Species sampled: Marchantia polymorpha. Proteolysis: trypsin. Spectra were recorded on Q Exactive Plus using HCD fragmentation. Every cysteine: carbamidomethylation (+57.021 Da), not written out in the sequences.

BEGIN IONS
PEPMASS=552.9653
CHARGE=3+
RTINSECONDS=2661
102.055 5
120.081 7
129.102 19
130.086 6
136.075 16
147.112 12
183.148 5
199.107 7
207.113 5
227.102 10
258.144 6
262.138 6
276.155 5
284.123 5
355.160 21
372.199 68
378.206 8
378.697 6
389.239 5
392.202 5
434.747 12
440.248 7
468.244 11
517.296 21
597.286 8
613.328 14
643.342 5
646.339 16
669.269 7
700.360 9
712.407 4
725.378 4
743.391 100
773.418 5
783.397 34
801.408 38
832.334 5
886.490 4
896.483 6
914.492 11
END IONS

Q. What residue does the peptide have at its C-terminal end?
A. Lysine (K).

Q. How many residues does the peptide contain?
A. The peptide has 16 residues.

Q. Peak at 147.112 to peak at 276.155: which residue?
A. It works out to 129.043, which fits glutamate (E) (residue mass 129.043).

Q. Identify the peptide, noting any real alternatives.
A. KLEQSGGTLPEGAIEK (confidence 0.99)

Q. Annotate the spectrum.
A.
102.055  imm. E
129.102  y1-18
130.086  y1-17
147.112  y1
199.107  int PE-28
227.102  int PE
258.144  y2-18
276.155  y2
284.123  int PEG
355.160  int PEGA
372.199  y7(2+)
389.239  y3
392.202  b8-18(2+)
468.244  int PEGAI
517.296  y5
597.286  int PEGAIE
643.342  b6
646.339  y6
700.360  b7
725.378  y7-18
743.391  y7
773.418  a8
783.397  b8-18
801.408  b8
896.483  b9-18
914.492  b9